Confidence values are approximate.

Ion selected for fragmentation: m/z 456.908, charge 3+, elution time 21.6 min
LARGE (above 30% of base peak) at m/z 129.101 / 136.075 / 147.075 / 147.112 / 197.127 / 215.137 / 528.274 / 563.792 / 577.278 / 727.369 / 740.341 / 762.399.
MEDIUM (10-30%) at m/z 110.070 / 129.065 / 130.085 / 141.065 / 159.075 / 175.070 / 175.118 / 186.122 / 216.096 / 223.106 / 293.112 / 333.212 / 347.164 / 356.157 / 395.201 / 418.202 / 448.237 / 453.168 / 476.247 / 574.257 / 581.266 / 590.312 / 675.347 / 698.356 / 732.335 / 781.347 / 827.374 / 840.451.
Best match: ELASQIHDEAKK
Certainty: very high
Chemical formula: C58H97N17O21; Calculated monoisotopic mass: 1367.7045 Da; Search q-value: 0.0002; Residues the ladder does not order: E1-L2, S4-Q5, D8-K11
Assignments: 110.070 (Imm-H); 129.101 (y1-H2O+); 130.085 (y1-NH3+); 147.112 (y1+); 215.137 (a2+); 453.168 (int HDEA); 476.247 (y8-NH3++); 528.274 (y9++); 563.792 (y10++); 590.312 (y5+); 727.369 (y6+); 840.451 (y7+)

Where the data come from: Sample: Arabidopsis thaliana. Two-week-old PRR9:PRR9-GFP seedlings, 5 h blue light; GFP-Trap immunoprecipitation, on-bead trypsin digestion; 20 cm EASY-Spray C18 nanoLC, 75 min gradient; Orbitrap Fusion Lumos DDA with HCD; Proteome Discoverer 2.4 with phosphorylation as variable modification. Experimental condition: genotype: PRR9:PRR9-GFP transgenic; material: seedlings; treatment: blue light 40 µmol m-2 s-1; time: 5 h blue light from ZT0 (ZT5); medium: MS medium with 3% sucrose; extract: GFP-Trap immunoprecipitation of PRR9-GFP, on-bead trypsin digest. The proteins had been digested by trypsin. The instrument was Orbitrap Fusion Lumos, and the fragmentation method was HCD.